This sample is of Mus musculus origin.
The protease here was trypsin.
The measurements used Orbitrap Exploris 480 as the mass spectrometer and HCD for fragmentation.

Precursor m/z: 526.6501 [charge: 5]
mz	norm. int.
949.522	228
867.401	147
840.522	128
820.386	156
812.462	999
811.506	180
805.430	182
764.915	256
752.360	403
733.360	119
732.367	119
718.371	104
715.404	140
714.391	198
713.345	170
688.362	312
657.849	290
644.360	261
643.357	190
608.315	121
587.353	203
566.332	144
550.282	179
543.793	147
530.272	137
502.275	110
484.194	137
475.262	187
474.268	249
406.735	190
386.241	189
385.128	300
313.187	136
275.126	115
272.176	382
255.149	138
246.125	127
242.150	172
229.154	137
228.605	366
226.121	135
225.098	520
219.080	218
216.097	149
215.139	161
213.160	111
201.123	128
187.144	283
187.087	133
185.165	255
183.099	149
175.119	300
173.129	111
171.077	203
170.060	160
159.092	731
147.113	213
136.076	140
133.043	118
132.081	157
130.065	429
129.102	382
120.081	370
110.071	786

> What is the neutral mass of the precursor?
Taking the proton mass 1.00728 off the m/z and then multiplying by 5 gives 2628.214 Da.

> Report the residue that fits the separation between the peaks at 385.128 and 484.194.
The difference is 99.066, which corresponds to valine (V), residue mass 99.068.

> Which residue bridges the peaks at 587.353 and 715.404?
The gap is 128.051, which matches glutamine (Q), residue mass 128.059.

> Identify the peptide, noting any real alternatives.
SHC(+57.02)VDDNSWTLVEHHPQLGLER - 0.99

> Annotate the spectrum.
175.119 -> y1, 474.268 -> y4, 587.353 -> y5, 715.404 -> y6, 812.462 -> y7, 406.735 -> y7++, 949.522 -> y8, 475.262 -> y8++, 543.793 -> y9++, 608.315 -> y10++, 657.849 -> y11++, 714.391 -> y12++, 764.915 -> y13++, 225.098 -> b2, 385.128 -> b3, 484.194 -> b4, 185.165 -> int. LV-CO, 187.144 -> int. TL-CO, 213.160 -> int. LV, 215.139 -> int. TL, 242.150 -> int. QL, 275.126 -> int. HH, 110.071 -> imm(H), 133.043 -> imm(C(cam)), 159.092 -> imm(W)

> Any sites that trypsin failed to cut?
The peptide contains none.

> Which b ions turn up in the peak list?
b2, b3 and b4.

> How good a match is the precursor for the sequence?
A theoretical m/z of 526.6501 puts the error at +0.1 ppm.

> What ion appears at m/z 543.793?
m/z: 543.793 | Ion: y9++ | Description: the last 9 residues (HHPQLGLER), charge 2+